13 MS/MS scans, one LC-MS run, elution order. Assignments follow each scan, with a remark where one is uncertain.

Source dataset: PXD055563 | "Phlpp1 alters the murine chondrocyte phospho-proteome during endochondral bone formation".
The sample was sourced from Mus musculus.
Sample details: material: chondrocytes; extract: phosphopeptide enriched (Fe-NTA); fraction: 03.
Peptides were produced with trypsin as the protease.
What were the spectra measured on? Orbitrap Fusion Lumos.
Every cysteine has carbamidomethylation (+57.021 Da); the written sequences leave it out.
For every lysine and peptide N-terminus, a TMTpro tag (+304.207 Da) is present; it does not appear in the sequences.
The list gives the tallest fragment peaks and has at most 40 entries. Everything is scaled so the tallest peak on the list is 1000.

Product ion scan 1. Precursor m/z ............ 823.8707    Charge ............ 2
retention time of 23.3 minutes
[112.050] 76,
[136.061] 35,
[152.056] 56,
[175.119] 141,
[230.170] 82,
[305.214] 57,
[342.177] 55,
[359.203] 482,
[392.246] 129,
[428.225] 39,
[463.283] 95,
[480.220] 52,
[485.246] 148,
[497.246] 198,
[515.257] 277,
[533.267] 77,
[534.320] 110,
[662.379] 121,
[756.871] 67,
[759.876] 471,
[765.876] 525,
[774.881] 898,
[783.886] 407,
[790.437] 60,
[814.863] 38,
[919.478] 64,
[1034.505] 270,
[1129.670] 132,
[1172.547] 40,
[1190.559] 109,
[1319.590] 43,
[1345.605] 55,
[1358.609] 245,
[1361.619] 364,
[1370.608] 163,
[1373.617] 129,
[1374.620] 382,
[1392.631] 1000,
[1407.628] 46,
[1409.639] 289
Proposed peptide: SAAQQEN(+0.98)S(+79.97)SPSR (0.90)
Labelled peaks:
175.12  y1
305.21  intact tag
342.18  y3-NH3
359.20  y3
392.25  b1
428.23  y4-H2O
463.28  b2
515.26  y5-H3PO4
534.32  b3
662.38  b4
774.88  parent-H3PO4²⁺
790.44  b5
814.86  parent-H2O²⁺
919.48  b6
1034.51  b7
1190.56  b9-H3PO4

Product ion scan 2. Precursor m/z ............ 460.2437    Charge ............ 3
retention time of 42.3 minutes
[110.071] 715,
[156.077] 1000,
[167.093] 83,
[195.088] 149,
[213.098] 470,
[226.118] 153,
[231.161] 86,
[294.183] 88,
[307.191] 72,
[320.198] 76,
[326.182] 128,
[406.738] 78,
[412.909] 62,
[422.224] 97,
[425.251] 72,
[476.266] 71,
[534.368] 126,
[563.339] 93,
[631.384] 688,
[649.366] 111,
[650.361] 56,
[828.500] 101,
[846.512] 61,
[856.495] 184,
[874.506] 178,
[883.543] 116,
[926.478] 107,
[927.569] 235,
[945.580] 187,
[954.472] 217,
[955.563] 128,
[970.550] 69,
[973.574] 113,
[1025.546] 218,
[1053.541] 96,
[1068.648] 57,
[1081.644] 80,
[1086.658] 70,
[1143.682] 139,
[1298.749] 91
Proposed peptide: RTS(+79.97)PQVLGH (0.90); RT(+79.97)SPQVLGH (0.10)
These differ only in where the modification sits.
Labelled peaks under the best match:
110.07  Imm-H
156.08  y1
195.09  y2-H2O
213.10  y2
226.12  int. PQ
231.16  b1²⁺
326.18  y3
425.25  y4
534.37  a2
563.34  b8-H3PO4²⁺
631.38  b3-H3PO4
650.36  y6
856.50  b5-H3PO4
926.48  a5
954.47  b5
955.56  b6-H3PO4
1025.55  a6
1053.54  b6
1068.65  b7-H3PO4

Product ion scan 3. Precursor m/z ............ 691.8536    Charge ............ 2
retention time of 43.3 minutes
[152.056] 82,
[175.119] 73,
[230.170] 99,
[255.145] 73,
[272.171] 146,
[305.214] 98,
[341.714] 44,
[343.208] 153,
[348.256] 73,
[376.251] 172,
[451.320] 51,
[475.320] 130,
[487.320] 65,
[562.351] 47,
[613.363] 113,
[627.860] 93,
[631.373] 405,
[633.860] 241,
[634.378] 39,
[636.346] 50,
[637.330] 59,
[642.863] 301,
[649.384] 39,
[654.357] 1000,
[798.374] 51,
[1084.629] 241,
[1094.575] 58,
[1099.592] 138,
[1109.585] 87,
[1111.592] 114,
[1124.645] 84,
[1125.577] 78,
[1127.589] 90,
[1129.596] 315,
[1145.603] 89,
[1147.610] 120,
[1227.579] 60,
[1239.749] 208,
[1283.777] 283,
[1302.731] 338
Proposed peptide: AVSS(+79.97)PPTSPR (0.95)
Labelled peaks:
175.12  y1
255.15  y2-NH3
272.17  y2
305.21  intact tag
348.26  a1
376.25  b1
475.32  b2
562.35  b3
631.37  b4-H3PO4
636.35  y6-H2O
637.33  y6-NH3
642.86  parent-H3PO4²⁺
654.36  y6

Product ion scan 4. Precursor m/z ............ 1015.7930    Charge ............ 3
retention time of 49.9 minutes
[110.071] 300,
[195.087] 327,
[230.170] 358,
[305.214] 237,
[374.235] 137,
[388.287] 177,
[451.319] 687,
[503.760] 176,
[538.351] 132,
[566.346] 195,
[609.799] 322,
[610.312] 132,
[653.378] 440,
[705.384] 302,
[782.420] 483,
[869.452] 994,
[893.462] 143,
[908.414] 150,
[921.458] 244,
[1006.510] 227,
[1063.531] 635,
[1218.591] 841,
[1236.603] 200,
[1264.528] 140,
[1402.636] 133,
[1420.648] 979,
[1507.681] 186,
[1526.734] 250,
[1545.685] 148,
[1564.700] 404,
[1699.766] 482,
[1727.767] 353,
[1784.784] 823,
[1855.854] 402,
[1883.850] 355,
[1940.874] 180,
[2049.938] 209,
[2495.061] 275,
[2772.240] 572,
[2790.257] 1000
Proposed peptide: ERDSELS(+79.97)DSDSGYGVGHSESDK at M+1 (0.70); ERDSELSDS(+79.97)DSGYGVGHSESDK at M+1 (0.20); ERDS(+79.97)ELSDSDSGYGVGHSESDK at M+1 (0.05)
These differ only in where the modification sits.
Labelled peaks under the best match:
110.07  Imm-H
195.09  int. GH
305.21  intact tag
451.32  y1
503.76  y6²⁺
566.35  y2
609.80  b8-H3PO4²⁺
610.31  y9²⁺
653.38  y3
705.38  b3
782.42  y4
869.45  y5
893.46  a5
921.46  b5
1006.51  y6
1063.53  y7
1218.59  b8-H3PO4
1420.65  b10-H3PO4
1507.68  b11-H3PO4
1526.73  y12
1564.70  b12-H3PO4
1727.77  b13-H3PO4
1784.78  b14-H3PO4
1883.85  b15-H3PO4
1940.87  b16-H3PO4

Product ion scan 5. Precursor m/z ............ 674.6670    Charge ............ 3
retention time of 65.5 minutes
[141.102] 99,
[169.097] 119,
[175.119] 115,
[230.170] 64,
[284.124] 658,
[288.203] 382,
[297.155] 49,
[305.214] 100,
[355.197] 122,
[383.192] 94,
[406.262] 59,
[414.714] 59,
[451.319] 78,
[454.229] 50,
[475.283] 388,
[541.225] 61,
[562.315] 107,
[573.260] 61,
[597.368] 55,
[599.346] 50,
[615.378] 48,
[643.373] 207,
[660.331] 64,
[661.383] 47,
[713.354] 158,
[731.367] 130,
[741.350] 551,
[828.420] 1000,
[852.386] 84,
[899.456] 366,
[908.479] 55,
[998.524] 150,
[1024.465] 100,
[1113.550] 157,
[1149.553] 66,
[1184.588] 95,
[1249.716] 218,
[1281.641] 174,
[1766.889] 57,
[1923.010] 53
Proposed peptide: TS(+79.97)PAPADVAPAQEDLR (0.99)
Labelled peaks:
141.10  int. PA-CO
169.10  int. PA
175.12  y1
284.12  int. PAD
288.20  y2
297.16  int. PAQ
305.21  intact tag
383.19  int. PADV
406.26  b1
414.71  y7²⁺
454.23  int. PADVA
475.28  b2-H3PO4
541.23  int. PAQED
573.26  b2
643.37  b4-H3PO4
660.33  y5
713.35  y6-H2O
731.37  y6
741.35  b4
828.42  y7
899.46  y8
998.52  y9
1024.47  b7
1113.55  y10
1184.59  y11
1281.64  y12

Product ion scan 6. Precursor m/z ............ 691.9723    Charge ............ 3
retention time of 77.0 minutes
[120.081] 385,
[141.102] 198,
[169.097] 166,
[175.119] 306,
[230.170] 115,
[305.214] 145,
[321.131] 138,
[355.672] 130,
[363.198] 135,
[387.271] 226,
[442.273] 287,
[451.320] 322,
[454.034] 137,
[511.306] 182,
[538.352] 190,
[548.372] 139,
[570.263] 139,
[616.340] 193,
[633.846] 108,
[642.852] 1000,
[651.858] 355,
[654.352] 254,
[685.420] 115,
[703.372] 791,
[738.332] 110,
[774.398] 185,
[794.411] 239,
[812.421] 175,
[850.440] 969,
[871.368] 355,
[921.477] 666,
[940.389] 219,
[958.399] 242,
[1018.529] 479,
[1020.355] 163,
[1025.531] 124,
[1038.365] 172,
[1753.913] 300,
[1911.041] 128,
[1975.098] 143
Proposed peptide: NS(+79.97)WDS(+79.97)PAFSNDVIR at M+2 (0.90)
Labelled peaks:
120.08  Imm-F
175.12  y1
305.21  intact tag
387.27  y3
616.34  y5
703.37  y6
850.44  y7
921.48  y8
1018.53  y9

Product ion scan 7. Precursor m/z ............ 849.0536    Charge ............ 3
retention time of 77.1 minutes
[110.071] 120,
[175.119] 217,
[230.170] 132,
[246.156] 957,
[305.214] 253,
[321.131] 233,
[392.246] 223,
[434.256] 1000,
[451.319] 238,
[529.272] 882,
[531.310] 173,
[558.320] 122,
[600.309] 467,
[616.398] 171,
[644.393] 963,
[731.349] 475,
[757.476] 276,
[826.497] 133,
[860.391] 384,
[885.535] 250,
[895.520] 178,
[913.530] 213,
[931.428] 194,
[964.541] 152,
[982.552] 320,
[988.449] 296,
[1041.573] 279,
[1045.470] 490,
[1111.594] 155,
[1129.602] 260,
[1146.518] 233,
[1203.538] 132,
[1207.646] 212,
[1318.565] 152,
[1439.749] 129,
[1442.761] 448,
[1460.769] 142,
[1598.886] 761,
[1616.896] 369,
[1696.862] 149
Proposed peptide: EPLLS(+79.97)SSEN(+0.98)GTGGAEMAPADAR (0.90)
Labelled peaks:
175.12  y1
246.16  y2
305.21  intact tag
434.26  b1
529.27  y5
531.31  b2
600.31  y6
616.40  a3
644.39  b3
731.35  y7
757.48  b4
826.50  b5-H3PO4
860.39  y8
913.53  b6-H3PO4
931.43  y9
988.45  y10
1045.47  y11
1129.60  b8-H3PO4
1146.52  y12
1203.54  y13
1318.57  y14

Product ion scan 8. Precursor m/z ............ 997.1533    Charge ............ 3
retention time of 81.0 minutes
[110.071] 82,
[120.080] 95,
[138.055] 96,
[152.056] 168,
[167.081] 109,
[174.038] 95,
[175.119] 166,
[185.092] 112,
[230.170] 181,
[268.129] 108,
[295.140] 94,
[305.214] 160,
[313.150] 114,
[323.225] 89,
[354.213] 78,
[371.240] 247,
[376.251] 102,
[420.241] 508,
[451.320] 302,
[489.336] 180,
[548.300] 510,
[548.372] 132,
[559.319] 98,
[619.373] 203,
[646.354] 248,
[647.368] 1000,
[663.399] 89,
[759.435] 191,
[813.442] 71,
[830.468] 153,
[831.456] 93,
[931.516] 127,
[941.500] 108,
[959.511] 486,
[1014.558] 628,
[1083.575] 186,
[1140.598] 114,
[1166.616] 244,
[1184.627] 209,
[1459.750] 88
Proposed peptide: N(+0.98)QVPSQPS(+79.97)TSTFQTSPSALSSTPVR (0.90)
Labelled peaks:
120.08  Imm-F
167.08  int. PS-H2O
175.12  y1
185.09  int. PS
295.14  int. PSQ-H2O
305.21  intact tag
313.15  int. PSQ
354.21  y3-NH3
371.24  y3
420.24  b1
548.30  b2
559.32  y5
619.37  a3
646.35  y6
647.37  b3
759.44  y7
813.44  b5-H2O
830.47  y8
831.46  b5
931.52  a6
941.50  b6-H2O
959.51  b6
1014.56  y10
1083.58  y11-H2O
1184.63  y12-H2O
1459.75  y14-H2O

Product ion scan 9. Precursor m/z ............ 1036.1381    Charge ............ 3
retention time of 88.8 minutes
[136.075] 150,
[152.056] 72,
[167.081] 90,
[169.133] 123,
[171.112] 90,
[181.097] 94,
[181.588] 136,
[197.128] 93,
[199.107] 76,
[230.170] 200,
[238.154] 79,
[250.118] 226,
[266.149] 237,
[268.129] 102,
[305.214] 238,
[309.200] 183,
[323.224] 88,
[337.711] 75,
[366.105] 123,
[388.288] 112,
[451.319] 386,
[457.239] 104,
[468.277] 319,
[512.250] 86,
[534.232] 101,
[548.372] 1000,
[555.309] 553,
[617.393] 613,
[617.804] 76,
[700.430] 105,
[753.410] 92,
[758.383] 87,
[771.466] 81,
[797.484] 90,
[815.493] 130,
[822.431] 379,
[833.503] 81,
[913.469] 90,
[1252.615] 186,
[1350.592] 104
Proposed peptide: YSPTSPT(+79.97)Y(+79.97)SPTSPVYTPTS(+79.97)PK (0.80); other (0.20)
Labelled peaks:
136.08  Imm-Y
169.13  int. PV-CO
171.11  int. PT-CO
181.10  int. PT-H2O
197.13  int. PV
199.11  int. PT
305.21  intact tag
309.20  y3-H3PO4²⁺
366.11  int. SPT(+79.97)
451.32  y1
457.24  y5²⁺
468.28  b1
548.37  y2
555.31  b2
617.39  y3-H3PO4
753.41  b4
815.49  y5-H3PO4
822.43  b5-H2O
913.47  y5
1350.59  b9-H3PO4

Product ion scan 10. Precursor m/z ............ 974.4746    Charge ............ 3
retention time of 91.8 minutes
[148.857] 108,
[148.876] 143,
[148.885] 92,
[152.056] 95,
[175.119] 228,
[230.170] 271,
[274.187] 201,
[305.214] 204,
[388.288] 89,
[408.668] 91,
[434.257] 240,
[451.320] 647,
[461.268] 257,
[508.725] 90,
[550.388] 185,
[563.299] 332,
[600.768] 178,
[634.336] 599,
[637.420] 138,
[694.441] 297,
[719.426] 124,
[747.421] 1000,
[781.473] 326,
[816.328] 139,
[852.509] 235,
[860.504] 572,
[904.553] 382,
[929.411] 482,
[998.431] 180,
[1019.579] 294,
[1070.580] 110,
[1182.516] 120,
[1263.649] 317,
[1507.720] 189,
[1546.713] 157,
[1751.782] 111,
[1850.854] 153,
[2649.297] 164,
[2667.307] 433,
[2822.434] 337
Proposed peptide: SS(+79.97)PCLSTTSQLSSMSMASGSVK (0.80); S(+79.97)SPCLSTTSQLSSMSMASGSVK (0.10)
These differ only in where the modification sits.
Labelled peaks under the best match:
305.21  intact tag
451.32  y1
461.27  b2-H3PO4
550.39  y2
637.42  y3
694.44  y4
781.47  y5
816.33  b4
852.51  y6
929.41  b5
998.43  b6-H2O
1070.58  y8
1546.71  b11

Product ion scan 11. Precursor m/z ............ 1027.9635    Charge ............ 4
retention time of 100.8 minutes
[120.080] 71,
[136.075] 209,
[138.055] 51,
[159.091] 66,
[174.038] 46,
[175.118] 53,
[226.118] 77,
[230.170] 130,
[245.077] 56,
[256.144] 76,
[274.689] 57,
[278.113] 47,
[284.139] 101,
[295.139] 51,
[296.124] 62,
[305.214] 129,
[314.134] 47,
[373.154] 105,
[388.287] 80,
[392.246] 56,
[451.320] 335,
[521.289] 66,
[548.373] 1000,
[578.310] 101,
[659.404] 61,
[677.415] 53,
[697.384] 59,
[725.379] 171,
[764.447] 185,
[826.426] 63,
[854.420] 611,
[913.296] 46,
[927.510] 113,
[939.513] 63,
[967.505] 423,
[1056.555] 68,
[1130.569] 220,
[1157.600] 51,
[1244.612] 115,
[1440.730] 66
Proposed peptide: SEGFELYNNSAQN(+0.98)GS(+79.97)PESPQM(+15.99)PWTEYSEPK (0.70); SEGFELYNN(+0.98)SAQNGS(+79.97)PESPQM(+15.99)PWTEYSEPK (0.10); other (0.20)
Labelled peaks under the best match:
120.08  Imm-F
136.08  Imm-Y
159.09  Imm-W
226.12  int. PQ
256.14  int. PW-CO
274.69  y2²⁺
278.11  int. YN
284.14  int. PW
296.12  int. PES-H2O
305.21  intact tag
314.13  int. PES
373.15  int. PQM(+15.99)
392.25  b1
451.32  y1
521.29  b2
548.37  y2
578.31  b3
659.40  y3-H2O
677.42  y3
697.38  a4
725.38  b4
764.45  y4
826.43  a5
854.42  b5
927.51  y5
939.51  a6
967.51  b6
1056.56  y6
1130.57  b7
1157.60  y7
1244.61  b8
1440.73  y9

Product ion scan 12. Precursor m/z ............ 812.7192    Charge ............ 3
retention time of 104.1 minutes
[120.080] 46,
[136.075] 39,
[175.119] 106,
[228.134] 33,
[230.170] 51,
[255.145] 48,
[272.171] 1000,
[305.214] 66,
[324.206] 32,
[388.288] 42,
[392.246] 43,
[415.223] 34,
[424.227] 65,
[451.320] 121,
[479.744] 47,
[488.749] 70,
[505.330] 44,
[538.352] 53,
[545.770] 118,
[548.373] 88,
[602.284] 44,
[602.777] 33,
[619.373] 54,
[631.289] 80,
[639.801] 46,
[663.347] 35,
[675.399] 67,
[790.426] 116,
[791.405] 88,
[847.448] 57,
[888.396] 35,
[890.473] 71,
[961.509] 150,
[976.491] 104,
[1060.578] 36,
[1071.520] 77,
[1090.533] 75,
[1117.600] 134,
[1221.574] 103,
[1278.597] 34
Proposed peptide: SLS(+79.97)TN(+0.98)GENMGVAVQYLDPR (0.90)
Labelled peaks:
136.08  Imm-Y
175.12  y1
228.13  int. VQ
255.15  y2-NH3
272.17  y2
305.21  intact tag
392.25  b1
505.33  b2
663.35  y5
675.40  b4-H3PO4
790.43  b5-H3PO4
791.41  y6
847.45  b6-H3PO4
888.40  b5
890.47  y7
961.51  y8
976.49  b7-H3PO4
1060.58  y9
1090.53  b8-H3PO4
1117.60  y10
1221.57  b9-H3PO4
1278.60  b10-H3PO4

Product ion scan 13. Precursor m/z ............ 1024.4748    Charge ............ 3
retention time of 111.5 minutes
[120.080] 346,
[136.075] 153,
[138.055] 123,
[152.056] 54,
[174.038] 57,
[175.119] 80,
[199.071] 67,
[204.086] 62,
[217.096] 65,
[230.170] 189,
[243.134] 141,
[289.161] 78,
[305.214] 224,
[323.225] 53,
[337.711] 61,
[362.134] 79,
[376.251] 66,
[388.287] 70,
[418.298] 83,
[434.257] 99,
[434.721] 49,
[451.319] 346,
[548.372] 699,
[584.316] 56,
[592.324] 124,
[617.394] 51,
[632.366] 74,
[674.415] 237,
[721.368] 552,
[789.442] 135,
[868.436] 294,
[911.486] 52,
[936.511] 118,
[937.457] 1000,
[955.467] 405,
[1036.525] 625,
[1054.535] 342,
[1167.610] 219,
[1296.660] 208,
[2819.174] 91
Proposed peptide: ESAEFSVLEYSEMGSSFNGS(+79.97)PK at M+1 (0.70); ESAEFSVLEYS(+79.97)EMGSSFN(+0.98)GSPK (0.20); other (0.10)
Labelled peaks under the best match:
120.08  Imm-F
136.08  Imm-Y
243.13  int. LE
305.21  intact tag
337.71  y4-H3PO4²⁺
434.26  b1
451.32  y1
548.37  y2
592.32  b3
617.39  y3-H3PO4
674.42  y4-H3PO4
721.37  b4
868.44  b5
937.46  b6-H2O
955.47  b6
1036.53  b7-H2O
1054.54  b7
1167.61  b8
1296.66  b9